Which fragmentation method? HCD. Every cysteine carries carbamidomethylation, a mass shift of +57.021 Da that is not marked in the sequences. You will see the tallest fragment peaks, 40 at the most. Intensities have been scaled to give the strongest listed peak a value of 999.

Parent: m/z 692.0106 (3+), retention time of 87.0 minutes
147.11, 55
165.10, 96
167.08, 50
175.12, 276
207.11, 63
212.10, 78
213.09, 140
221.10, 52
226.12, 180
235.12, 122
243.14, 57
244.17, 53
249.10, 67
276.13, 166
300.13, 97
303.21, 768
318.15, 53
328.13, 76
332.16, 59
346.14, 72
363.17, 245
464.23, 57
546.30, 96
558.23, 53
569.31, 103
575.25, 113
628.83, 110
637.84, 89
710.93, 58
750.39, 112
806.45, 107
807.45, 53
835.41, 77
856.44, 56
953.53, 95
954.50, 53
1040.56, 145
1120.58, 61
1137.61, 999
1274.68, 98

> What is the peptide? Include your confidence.
[-17.0265]-QSFQTPQHPSFLFQDKR, near certain

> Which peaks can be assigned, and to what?
y9 (1137.61); y2 (303.21); y1 (175.12); internal PQ (226.12); internal FQ (276.13); y8 (1040.56); internal HP (235.12); b5 (575.25); y12++ (750.39); y10-H2O++ (628.83); y6 (806.45); y9++ (569.31); y10 (1274.68); y4 (546.30); y7 (953.53); y10++ (637.84); b3-H2O (328.13); b3 (346.14); y9-NH3 (1120.58); internal PSF (332.16); internal TPQH (464.23); y14-NH3++ (856.44); b5-NH3 (558.23); a3 (318.15)

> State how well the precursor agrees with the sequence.
Referenced to the computed m/z of 692.0096, the error is +1.5 ppm.

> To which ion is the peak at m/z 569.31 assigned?
m/z 569.31 represents y9++, namely the last 9 residues (PSFLFQDKR), charge 2+.

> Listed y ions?
y1, y2, y4, y6, y7, y8, y9, y10 and y12.

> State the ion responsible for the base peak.
The annotation at m/z 1137.61 is y9, which stands for the last 9 residues (PSFLFQDKR), charge 1+.